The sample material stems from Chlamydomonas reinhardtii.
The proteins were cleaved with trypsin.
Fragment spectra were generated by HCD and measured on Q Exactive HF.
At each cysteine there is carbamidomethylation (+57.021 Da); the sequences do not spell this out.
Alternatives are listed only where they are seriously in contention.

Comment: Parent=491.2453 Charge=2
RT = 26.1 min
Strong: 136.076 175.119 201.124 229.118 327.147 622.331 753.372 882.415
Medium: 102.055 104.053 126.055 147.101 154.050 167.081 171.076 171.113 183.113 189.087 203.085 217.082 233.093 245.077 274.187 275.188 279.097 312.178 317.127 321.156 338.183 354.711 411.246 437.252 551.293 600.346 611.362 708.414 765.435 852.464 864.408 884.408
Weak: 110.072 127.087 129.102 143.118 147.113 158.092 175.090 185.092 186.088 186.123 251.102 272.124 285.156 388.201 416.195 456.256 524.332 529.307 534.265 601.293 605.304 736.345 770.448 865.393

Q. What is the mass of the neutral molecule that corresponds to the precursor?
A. 980.476 Da, from (m/z − 1.00728) × 2.

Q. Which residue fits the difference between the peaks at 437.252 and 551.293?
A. The peaks are 114.041 apart, matching asparagine (N) with residue mass 114.043.

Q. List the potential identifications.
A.
1. VEMANVYR - confident

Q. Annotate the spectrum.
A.
753.372	y6
201.124	a2
229.118	b2
622.331	y5
175.119	y1
136.076	imm. Y
882.415	y7
551.293	y4
102.055	imm. E
104.053	imm. M
338.183	y2
317.127	int. MAN
321.156	y2-NH3
437.252	y3
864.408	y7-H2O
203.085	int. MA
186.088	int. AN
534.265	y4-NH3
285.156	int. ANV
416.195	int. MANV
605.304	y5-NH3
736.345	y6-NH3
175.090	int. MA-CO
158.092	y1-NH3
865.393	y7-NH3

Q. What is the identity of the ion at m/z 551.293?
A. That peak, m/z 551.293, is y4: the last 4 residues (NVYR), charge 1+.